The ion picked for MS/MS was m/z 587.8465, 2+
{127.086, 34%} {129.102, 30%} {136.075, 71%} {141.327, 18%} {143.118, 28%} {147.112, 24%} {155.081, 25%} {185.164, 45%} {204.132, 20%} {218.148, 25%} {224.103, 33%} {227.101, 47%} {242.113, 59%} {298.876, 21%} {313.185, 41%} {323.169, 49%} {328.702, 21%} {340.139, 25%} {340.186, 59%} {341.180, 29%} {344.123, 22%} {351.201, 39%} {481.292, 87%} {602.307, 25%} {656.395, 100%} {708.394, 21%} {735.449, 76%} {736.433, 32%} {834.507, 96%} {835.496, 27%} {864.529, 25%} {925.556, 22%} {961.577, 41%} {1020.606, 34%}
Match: GPSVVSAILFGK (99%)
Modified residues: none
Formula: C55H91N13O15
Calculated monoisotopic mass: 1173.6758 Da
Precursor error: +2.3 ppm
Backbone bonds with an ion: 6 of 11
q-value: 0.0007
Protein match: U3 small nucleolar RNA-associated protein 13 C-terminal domain-containing protein (CELE_Y53C12B.1, O18215)
Stretches of unproven order: G1-P2, V5-L9
Annotated peaks: 147.11 [y1], 204.13 [y2], 351.20 [y3], 834.51 [y8], 1020.61 [y10], 155.08 [b2], 242.11 [b3], 341.18 [b4], 129.10 [y1-18], 224.10 [b3-18], 323.17 [b4-18], 127.09 [a2], 313.19 [a4]

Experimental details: The sample was prepared from Caenorhabditis elegans. Sample conditions: material: embryos; treatment: heat stress (26 °C); extract: GFP-Trap immunoprecipitation. Digestion of the proteins employed trypsin. Instrument = Orbitrap Exploris 480; fragmentation = HCD.